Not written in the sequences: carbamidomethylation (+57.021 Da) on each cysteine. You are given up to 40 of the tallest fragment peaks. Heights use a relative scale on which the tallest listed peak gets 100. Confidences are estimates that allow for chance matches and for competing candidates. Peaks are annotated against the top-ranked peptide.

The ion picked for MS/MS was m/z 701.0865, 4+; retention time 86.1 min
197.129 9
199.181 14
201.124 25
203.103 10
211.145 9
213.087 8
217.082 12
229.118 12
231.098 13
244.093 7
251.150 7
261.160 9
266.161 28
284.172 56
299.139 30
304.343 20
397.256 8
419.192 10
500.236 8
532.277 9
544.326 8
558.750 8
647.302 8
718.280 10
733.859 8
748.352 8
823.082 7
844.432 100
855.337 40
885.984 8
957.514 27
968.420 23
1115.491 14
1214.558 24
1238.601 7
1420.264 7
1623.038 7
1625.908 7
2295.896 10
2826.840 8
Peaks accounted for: 284.172 y_2; 397.256 y_3; 544.326 y_4; 844.432 y_7; 957.514 y_8; 217.082 b_2; 718.280 b_6; 855.337 b_7; 968.420 b_8; 1115.491 b_9; 1214.558 b_10; 266.161 y_2-H2O; 201.124 int(DL-CO); 203.103 int(TE-CO); 213.087 int(TE-H2O); 229.118 int(DL); 231.098 int(TE); 244.093 int(NE); 251.150 int(HI); 261.160 int(IF); 419.192 int(FVGD)
Proposed sequence: DTSNHYHIFVGDLDTEIGNEFLHK
Confidence in the match: 0.90
Chemical formula: C125H181N33O41
Monoisotopic mass: 2800.3093 Da
Error: +2.7 ppm
Explained intensity: 70%
Bonds covered: 11 of 23
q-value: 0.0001

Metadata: Proteolytic enzyme: trypsin. The instrument in this experiment was Q Exactive.